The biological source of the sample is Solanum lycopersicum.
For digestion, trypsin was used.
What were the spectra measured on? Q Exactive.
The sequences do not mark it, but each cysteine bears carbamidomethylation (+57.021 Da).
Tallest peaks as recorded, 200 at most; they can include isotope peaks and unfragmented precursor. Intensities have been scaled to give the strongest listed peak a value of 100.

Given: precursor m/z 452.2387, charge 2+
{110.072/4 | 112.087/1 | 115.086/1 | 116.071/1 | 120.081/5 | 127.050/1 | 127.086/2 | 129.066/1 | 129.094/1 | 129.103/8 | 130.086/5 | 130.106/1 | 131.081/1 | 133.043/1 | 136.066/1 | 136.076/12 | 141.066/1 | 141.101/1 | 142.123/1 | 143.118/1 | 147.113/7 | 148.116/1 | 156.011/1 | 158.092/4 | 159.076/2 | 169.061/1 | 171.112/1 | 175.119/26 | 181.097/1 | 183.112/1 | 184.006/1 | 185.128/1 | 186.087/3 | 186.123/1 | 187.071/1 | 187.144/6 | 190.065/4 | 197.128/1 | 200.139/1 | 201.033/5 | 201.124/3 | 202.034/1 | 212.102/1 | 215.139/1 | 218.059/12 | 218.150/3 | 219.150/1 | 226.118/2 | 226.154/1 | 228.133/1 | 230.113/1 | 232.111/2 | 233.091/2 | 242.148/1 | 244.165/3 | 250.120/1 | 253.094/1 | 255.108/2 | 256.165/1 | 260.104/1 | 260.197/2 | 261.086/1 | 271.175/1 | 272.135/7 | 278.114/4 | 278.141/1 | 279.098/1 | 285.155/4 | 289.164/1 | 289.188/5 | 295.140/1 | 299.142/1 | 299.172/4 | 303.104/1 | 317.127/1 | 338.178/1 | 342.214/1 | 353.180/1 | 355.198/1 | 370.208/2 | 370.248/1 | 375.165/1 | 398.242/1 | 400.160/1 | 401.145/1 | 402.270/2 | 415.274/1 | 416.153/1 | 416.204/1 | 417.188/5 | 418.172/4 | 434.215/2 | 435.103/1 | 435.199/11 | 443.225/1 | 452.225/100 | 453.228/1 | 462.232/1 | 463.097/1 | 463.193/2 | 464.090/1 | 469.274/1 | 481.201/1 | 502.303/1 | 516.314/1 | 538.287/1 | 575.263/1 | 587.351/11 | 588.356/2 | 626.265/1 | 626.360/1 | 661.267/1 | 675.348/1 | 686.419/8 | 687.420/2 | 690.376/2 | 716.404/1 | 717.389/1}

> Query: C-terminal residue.
K = lysine.

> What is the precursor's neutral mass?
902.463 Da, the result of (m/z minus 1.00728) times 2.

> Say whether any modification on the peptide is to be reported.
None to report.

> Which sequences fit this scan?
{"GCVANIAAK": "confident, 99%"}

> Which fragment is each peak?
147.11 -> y1, 218.15 -> y2, 289.19 -> y3, 402.27 -> y4, 516.31 -> y5, 587.35 -> y6, 686.42 -> y7, 218.06 -> b2, 317.13 -> b3, 129.10 -> y1-H2O, 130.09 -> y1-NH3, 200.14 -> y2-H2O, 201.12 -> y2-NH3, 271.18 -> y3-H2O, 190.07 -> a2, 256.17 -> internal IAA, 285.16 -> internal VAN, 299.17 -> internal ANI, 370.21 -> internal ANIA, 398.24 -> internal VANI, 133.04 -> Imm-C(cam), 130.11 -> y1-H2O M+1, 148.12 -> y1 M+1, 588.36 -> y6 M+1, 687.42 -> y7 M+1

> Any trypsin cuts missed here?
It has none.

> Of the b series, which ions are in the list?
b2 and b3.

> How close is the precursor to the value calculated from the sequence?
Calculated m/z: 452.2395; error: -1.7 ppm.

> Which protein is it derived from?
Cysteine synthase (LOC101254617, A0A3Q7HLK8), residues 91 to 99.